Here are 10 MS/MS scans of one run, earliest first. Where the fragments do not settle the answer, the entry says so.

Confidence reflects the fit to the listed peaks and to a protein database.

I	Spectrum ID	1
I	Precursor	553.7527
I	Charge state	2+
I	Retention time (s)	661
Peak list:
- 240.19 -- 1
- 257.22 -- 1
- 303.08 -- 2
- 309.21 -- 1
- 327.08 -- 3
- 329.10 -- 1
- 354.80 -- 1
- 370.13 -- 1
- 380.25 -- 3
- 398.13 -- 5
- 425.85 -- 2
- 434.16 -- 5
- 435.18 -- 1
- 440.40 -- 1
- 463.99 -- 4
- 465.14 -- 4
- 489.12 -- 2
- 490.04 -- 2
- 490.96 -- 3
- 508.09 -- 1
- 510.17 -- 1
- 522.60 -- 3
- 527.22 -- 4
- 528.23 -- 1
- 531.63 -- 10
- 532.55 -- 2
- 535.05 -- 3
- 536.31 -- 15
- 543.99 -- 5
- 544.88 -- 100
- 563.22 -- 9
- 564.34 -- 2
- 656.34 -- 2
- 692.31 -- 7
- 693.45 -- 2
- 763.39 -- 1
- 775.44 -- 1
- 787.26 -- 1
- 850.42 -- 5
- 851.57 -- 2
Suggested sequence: QQSAEEMQR
Probability correct: 98%
Next best: none
Peak identities:
| m/z | ion |
|---|---|
| 303.08 | y2 |
| 434.16 | y3 |
| 563.22 | y4 |
| 692.31 | y5 |
| 850.42 | y7 |
| 327.08 | b3-NH3 |
| 398.13 | b4-NH3 |
| 527.22 | b5-NH3 |
| 656.34 | b6-NH3 |
| 544.88 | prec-H2O²⁺ |
| 435.18 | y3+i |
| 528.23 | b5-NH3+i |
| 564.34 | y4+i |
| 693.45 | y5+i |
| 851.57 | y7+i |

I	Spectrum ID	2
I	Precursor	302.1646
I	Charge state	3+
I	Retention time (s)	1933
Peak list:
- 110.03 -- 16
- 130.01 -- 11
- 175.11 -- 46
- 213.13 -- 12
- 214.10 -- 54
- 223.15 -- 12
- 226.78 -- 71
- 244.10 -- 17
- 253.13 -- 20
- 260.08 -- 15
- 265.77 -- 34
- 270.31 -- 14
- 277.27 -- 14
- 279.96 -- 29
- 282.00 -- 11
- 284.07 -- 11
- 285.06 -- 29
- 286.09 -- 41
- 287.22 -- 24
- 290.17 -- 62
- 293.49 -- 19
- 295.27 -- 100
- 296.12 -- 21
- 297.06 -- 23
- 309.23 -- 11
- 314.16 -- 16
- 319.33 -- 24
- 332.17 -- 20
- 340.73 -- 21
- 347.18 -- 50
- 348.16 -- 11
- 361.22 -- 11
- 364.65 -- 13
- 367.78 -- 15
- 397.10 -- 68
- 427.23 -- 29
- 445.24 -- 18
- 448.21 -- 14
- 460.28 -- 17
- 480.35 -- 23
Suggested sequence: HGHLLGDR
Probability correct: 90%
Next best: none
Peak identities:
| m/z | ion |
|---|---|
| 175.11 | y1 |
| 290.17 | y2 |
| 347.18 | y3 |
| 460.28 | y4 |
| 332.17 | b3 |
| 445.24 | b4 |
| 223.15 | b4²⁺ |
| 279.96 | b5²⁺ |
| 314.16 | b3-H2O |
| 427.23 | b4-H2O |
| 214.10 | b4-H2O²⁺ |

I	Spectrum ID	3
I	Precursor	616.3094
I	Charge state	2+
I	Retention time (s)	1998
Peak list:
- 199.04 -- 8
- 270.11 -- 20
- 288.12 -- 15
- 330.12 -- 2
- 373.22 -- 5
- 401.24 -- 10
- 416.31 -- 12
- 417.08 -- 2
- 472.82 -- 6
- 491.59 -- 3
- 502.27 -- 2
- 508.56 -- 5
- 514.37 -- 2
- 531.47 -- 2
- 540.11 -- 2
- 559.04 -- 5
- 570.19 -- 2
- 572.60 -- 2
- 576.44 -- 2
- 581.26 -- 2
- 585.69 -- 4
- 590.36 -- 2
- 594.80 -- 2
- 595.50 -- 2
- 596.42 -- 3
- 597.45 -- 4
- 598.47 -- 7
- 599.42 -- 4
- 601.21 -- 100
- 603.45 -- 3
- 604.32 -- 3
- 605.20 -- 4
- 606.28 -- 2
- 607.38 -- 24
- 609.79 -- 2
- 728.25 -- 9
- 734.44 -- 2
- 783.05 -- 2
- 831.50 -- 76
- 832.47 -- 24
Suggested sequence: DTAIPSAYTHR
Probability correct: 95%
Next best: none
Peak identities:
| m/z | ion |
|---|---|
| 576.44 | y4 |
| 734.44 | y6 |
| 831.50 | y7 |
| 416.31 | y7²⁺ |
| 472.82 | y8²⁺ |
| 508.56 | y9²⁺ |
| 288.12 | b3 |
| 401.24 | b4 |
| 199.04 | b2-H2O |
| 270.11 | b3-H2O |
| 373.22 | a4 |
| 607.38 | prec-H2O²⁺ |
| 832.47 | y7+i |

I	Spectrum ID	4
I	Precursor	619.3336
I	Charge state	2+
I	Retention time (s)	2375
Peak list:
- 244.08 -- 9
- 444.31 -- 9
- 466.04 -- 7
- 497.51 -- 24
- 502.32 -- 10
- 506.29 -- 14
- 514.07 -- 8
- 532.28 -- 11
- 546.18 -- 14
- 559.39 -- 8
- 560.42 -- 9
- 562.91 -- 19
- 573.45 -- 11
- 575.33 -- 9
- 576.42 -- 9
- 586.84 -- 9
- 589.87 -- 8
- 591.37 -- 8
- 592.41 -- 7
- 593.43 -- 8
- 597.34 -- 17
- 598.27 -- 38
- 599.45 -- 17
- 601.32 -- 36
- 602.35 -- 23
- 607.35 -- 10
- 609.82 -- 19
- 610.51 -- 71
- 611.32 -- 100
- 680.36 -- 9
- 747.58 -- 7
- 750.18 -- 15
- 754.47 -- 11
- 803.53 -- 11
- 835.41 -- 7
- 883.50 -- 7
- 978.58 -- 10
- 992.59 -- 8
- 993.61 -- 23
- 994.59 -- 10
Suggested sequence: SSFLQDSLGKR
Probability correct: 55%
Next best: RSSFLQDSLGK, probability 10%; another sequence or form, probability 35%
Another sequence also explains some of the peaks.
Peak identities, taking the likeliest candidate:
| m/z | ion |
|---|---|
| 560.42 | y5 |
| 803.53 | y7 |
| 546.18 | b5-NH3 |
| 532.28 | y9²⁺ or b10²⁺ |
| 610.51 | prec-H2O²⁺ |

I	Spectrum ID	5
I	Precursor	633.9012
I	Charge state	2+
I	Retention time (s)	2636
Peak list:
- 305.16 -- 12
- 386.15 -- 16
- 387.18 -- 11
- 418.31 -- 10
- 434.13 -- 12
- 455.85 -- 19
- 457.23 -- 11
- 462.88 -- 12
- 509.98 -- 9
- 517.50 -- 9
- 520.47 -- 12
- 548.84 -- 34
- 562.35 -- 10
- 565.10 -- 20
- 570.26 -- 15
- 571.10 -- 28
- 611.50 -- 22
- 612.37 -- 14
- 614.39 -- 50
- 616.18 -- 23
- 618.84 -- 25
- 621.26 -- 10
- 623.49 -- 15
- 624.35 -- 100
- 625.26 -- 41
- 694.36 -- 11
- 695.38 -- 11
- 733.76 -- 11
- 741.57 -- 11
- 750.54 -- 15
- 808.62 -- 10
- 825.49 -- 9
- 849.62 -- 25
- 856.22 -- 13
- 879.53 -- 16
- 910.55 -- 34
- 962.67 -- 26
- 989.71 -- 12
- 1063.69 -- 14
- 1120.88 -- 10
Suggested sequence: AAGARPLLVLTGK
Probability correct: 85%
Next best: another sequence or form, probability 15%
Peak identities:
| m/z | ion |
|---|---|
| 305.16 | y3 |
| 418.31 | y4 |
| 517.50 | y5 |
| 750.54 | b8 |
| 849.62 | b9 |
| 962.67 | b10 |
| 1063.69 | b11 |
| 1120.88 | b12 |

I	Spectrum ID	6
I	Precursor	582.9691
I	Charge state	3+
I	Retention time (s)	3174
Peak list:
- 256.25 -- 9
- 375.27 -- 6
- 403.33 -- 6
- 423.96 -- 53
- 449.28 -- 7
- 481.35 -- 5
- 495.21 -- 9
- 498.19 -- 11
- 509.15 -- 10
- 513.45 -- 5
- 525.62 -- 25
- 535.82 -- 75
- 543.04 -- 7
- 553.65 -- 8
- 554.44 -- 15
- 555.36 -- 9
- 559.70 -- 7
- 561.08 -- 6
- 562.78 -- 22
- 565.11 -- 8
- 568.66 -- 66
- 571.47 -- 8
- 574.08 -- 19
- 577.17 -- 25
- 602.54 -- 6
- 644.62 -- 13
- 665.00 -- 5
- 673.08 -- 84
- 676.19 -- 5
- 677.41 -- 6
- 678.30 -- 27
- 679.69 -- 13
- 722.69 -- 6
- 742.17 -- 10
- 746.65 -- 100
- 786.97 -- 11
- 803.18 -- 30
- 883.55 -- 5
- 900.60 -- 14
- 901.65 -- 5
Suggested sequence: AALFGDFQSPDGRPLR
Probability correct: 85%
Next best: another sequence or form, probability 15%
Peak identities:
| m/z | ion |
|---|---|
| 513.45 | y9²⁺ |
| 644.62 | y11²⁺ |
| 673.08 | y12²⁺ |
| 746.65 | y13²⁺ |
| 498.19 | y13³⁺ |
| 803.18 | y14²⁺ |
| 535.82 | y14³⁺ |
| 256.25 | b3 |
| 403.33 | b4 |
| 786.97 | b15²⁺ |
| 375.27 | a4 |
| 577.17 | prec-H2O³⁺ |

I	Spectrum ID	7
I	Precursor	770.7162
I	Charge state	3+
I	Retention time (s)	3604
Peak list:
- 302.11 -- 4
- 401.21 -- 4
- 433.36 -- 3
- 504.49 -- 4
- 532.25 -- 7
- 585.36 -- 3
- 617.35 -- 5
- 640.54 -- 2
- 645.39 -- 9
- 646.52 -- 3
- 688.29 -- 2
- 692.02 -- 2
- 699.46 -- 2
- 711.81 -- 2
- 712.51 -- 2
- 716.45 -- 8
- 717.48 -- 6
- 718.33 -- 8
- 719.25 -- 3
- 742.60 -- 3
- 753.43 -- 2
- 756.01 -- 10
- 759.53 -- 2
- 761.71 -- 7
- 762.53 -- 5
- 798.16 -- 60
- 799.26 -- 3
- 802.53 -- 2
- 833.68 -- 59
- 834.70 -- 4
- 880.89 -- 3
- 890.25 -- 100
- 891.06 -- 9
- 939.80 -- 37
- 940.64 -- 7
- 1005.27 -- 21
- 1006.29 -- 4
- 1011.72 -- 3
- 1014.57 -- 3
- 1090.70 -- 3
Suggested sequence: MGLMVLAPDQEERYEPIYR
Probability correct: 90%
Next best: none
Peak identities:
| m/z | ion |
|---|---|
| 692.02 | y10²⁺ |
| 798.16 | y12²⁺ |
| 833.68 | y13²⁺ |
| 890.25 | y14²⁺ |
| 939.80 | y15²⁺ |
| 1005.27 | y16²⁺ |
| 302.11 | b3 |
| 532.25 | b5 |
| 645.39 | b6 |
| 716.45 | b7 |
| 646.52 | b6+i |

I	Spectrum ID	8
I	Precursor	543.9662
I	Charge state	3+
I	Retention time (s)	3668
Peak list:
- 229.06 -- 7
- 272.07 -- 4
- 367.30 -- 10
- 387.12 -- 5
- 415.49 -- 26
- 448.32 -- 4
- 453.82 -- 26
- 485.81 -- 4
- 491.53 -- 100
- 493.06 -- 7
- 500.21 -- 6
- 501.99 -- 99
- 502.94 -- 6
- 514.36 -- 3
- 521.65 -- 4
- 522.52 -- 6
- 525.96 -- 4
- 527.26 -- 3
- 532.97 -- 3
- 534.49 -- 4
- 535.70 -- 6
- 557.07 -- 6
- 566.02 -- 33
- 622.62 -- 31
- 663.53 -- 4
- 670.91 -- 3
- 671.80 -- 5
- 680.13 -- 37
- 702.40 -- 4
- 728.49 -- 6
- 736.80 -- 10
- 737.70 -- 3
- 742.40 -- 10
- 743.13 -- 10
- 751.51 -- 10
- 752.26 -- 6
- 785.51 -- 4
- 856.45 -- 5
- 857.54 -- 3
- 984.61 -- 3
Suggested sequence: no reliable match

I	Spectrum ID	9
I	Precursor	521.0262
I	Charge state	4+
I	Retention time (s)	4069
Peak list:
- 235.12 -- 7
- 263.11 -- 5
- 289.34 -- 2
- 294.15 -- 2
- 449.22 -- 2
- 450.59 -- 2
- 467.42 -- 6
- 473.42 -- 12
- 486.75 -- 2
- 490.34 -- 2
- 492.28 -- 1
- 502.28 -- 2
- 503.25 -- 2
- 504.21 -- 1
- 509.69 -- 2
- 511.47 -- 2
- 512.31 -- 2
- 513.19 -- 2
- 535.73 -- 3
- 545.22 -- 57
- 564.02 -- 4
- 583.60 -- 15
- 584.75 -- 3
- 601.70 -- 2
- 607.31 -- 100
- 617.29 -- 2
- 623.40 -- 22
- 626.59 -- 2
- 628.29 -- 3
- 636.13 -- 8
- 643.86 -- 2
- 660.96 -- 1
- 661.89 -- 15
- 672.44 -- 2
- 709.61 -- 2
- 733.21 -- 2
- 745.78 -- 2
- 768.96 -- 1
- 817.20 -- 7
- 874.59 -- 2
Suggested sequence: VYADPADLLAHIDEIGGRR
Probability correct: 85%
Next best: another sequence or form, probability 15%
Peak identities:
| m/z | ion |
|---|---|
| 733.21 | y13²⁺ |
| 817.20 | y15²⁺ |
| 545.22 | y15³⁺ |
| 607.31 | y17³⁺ |
| 263.11 | b2 |
| 235.12 | a2 |
| 583.60 | y16³⁺ or b11²⁺ |

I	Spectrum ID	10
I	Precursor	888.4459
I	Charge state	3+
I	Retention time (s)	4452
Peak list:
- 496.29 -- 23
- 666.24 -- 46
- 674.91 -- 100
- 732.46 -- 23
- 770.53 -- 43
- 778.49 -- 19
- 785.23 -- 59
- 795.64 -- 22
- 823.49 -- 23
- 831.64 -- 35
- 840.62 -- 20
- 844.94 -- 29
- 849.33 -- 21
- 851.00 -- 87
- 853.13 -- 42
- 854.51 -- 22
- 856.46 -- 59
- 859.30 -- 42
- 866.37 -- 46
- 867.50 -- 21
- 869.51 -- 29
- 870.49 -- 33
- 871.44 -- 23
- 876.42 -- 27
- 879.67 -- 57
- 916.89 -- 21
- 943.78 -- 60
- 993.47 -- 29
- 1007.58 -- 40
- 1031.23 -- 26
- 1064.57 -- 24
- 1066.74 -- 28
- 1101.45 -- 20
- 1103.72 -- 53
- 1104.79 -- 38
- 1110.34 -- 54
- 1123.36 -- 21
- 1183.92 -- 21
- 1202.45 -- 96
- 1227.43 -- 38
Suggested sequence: not identified

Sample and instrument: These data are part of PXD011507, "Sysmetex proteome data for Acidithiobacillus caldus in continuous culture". Organism: Acidithiobacillus caldus. Acetone-precipitated proteins dissolved in urea/thiourea, reduced with DTT, alkylated with iodoacetamide, digested with LysC then trypsin, desalted on STAGE tips; nano-LC with a 180 min gradient, Orbitrap MS/MS, positive mode, data-dependent acquisition. Conditions of this sample: strain: DSM 8584; genome: GCF_000175575.2; setting: axenic continuous culture, 38 °C; medium: Mackintosh basal salt medium with 5 mM potassium tetrathionate, pH 2.0. Protein cleavage by trypsin. Acquired on LTQ Orbitrap Elite with CID. Fragment tolerance: 0.5 m/z.